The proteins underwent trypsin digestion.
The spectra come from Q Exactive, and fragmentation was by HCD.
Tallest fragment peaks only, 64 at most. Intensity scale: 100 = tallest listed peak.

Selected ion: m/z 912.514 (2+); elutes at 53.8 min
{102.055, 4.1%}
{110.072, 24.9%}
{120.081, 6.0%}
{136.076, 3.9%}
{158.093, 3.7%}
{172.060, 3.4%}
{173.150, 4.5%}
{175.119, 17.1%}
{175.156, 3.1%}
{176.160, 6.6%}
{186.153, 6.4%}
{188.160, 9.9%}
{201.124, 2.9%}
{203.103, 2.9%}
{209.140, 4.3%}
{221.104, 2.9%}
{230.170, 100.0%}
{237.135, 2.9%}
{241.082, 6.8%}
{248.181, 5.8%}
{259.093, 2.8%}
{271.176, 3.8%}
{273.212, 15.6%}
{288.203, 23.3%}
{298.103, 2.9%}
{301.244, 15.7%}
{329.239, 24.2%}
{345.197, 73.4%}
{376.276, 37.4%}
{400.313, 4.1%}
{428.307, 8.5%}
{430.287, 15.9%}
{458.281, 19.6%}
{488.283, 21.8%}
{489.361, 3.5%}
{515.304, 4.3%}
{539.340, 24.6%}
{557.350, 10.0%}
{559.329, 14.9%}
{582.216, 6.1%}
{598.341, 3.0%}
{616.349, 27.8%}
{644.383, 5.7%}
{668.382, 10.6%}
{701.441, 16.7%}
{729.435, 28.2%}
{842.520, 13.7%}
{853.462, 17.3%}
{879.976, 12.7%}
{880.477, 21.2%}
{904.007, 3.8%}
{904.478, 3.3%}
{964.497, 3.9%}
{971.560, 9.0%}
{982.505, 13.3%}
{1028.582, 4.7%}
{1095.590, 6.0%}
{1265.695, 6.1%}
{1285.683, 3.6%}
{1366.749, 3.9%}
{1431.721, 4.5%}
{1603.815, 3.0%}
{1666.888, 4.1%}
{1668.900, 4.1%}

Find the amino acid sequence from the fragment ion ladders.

Precursor m/z 912.514, charge 2+, neutral mass 1823.013 Da.

We read the y series from the C-terminus, starting from water plus a proton (19.018):
y1 376.276: +357.258 = K(+229.16)
y2 539.340: +163.064 = Y
y3 668.382: +129.042 = E
y5 853.462: +185.080 = a gap that fits A + N, or G + Q (order open)
y6 982.505: +129.043 = E
y7 1095.590: +113.085 = L/I
y9 1265.695: +170.105 = a gap that fits A + V, or G + L/I (order open)
y10 1366.749: +101.054 = T
Going from the last y ion to the whole peptide (MH+): 457.27 = a gap that fits D + L/I, or E + V, or M + P, after taking off the terminal +229.16 (order open)

b ions read from the N-terminal end; the starting point is a proton (1.007):
b1 345.197: +344.190 = D with the terminal +229.16
b2 458.281: +113.084 = L/I
b3 559.329: +101.048 = T
b4 616.349: +57.020 = G
b5 729.435: +113.086 = L/I
b6 842.520: +113.085 = L/I
b7 971.560: +129.040 = E
b8 1028.582: +57.022 = G
b10 1285.683: +257.101 = a gap that fits A + W, or C(+57.02) + P, or E + Q (order open)
From the final b ion to the full peptide (MH+, water subtracted): 520.33 = a gap that fits K(+229.16) + Y (order open)

The complement of y 668.382 lies 128.06 from b 1028.582: Q

The peptide in the match is [+229.1629]-DITGLIEGQEYK[+229.1629], at 1823.008 Da by calculation. These steps cannot tell L from I.

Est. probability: 99%
Peak assignments: 102.06 Imm-E | 136.08 Imm-Y | 230.17 tag ion | 345.20 b1 | 376.28 y1 | 430.29 a2 | 458.28 b2 | 539.34 y2 | 559.33 b3 | 598.34 b4-H2O | 616.35 b4 | 668.38 y3 | 701.44 a5 | 729.44 b5 | 842.52 b6 | 853.46 y5 | 904.01 p-NH3^2+ | 964.50 y6-H2O | 971.56 b7 | 982.51 y6 | 1028.58 b8 | 1095.59 y7 | 1265.70 y9 | 1285.68 b10 | 1366.75 y10 | 1431.72 b11-NH3